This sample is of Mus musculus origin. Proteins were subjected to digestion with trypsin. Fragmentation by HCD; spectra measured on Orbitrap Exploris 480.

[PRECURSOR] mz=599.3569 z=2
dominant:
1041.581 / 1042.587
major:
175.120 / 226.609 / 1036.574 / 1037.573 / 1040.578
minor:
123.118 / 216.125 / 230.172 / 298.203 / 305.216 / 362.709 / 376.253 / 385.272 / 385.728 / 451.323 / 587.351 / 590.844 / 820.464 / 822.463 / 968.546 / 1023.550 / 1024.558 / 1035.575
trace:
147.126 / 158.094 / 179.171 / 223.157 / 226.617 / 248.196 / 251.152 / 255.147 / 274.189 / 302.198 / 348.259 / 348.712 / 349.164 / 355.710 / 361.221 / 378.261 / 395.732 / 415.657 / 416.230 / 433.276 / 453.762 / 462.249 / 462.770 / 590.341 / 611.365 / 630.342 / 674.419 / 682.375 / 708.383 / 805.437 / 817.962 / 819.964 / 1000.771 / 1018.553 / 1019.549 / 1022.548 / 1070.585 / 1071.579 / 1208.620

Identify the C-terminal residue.
R, that is, arginine.

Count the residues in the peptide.
8 residues in total.

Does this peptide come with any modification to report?
Yes, record a TMTpro tag on the N-terminus.

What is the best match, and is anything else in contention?
[TMTpro]-APNHLSVR
Estimated confidence: 0.99

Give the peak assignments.
175.120 (y1), 822.463 (y7), 587.351 (b3), 362.709 (b4++), 376.253 (b1), 305.216 (tag ion), 820.464 (b5-NH3), 590.844 (parent-NH3++), 611.365 (y5), 805.437 (y7-NH3), 708.383 (y6-NH3), 349.164 (int PNH), 462.249 (int PNHL), 462.770 (b6++), 361.221 (y3), 453.762 (b6-H2O++), 348.259 (a1), 274.189 (y2), 158.094 (y1-NH3)

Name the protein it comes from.
Probable N-acetyltransferase 14 (Nat14, Q8BVG8), residues 2 to 9.

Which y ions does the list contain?
y1, y2, y3, y5 and y7.